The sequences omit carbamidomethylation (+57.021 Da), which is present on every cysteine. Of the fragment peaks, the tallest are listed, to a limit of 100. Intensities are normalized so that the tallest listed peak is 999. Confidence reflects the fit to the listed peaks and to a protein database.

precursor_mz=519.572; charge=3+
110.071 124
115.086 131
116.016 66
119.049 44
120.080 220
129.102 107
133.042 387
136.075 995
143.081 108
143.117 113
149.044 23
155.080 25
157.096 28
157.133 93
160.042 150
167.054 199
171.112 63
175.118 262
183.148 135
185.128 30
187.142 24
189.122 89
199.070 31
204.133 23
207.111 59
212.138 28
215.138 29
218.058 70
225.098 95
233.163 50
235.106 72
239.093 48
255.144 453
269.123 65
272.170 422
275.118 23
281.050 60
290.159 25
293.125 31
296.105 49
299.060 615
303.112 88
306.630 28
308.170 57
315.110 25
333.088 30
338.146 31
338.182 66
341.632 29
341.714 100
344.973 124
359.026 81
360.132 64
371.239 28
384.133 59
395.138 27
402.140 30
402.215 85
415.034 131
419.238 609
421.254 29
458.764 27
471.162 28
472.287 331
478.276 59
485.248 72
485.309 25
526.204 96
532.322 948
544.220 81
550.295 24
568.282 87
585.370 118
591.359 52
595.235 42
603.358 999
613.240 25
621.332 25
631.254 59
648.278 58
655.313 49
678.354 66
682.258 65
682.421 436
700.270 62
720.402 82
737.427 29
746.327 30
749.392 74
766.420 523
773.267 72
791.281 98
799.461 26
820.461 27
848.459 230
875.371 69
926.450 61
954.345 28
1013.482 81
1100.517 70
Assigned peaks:
y5 603.358
immonium Y 136.075
y4 532.322
y3 419.238
y6 766.420
y2-17 255.144
y2 272.170
immonium C(cam) 133.042
y1 175.118
immonium F 120.080
a2 115.086
b2 143.081
b8 791.281
b6-18 526.204
AL-28 internal 157.133
b3 303.112
y3-17 402.215
b6 544.220
y8 1013.482
y6-17 749.392
b8-18 773.267
YA internal 235.106
y9 1100.517
CG internal 218.058
b4 360.132
y7 926.450
b7 631.254
YA-28 internal 207.111
AL internal 185.128
CGPS internal 402.140
b9 954.345
CYA internal 395.138
CGP internal 315.110
GP internal 155.080
b7-18 613.240
a3 275.118
Match: AACGPSSCYALFPR
Estimated probability: 99%
Modifications: only the fixed ones
Elemental formula: C67H101N19O20S2
Calculated monoisotopic mass: 1555.6912 Da
Bonds covered: 12 of 13
Taxon: Homo sapiens
Measured neutral mass: 1555.694 Da
Order taken from the database: none

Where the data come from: The biological material was derived from Homo sapiens. The peptides come from proteins digested with trypsin. Precursors were fragmented using HCD; instrument: Q Exactive.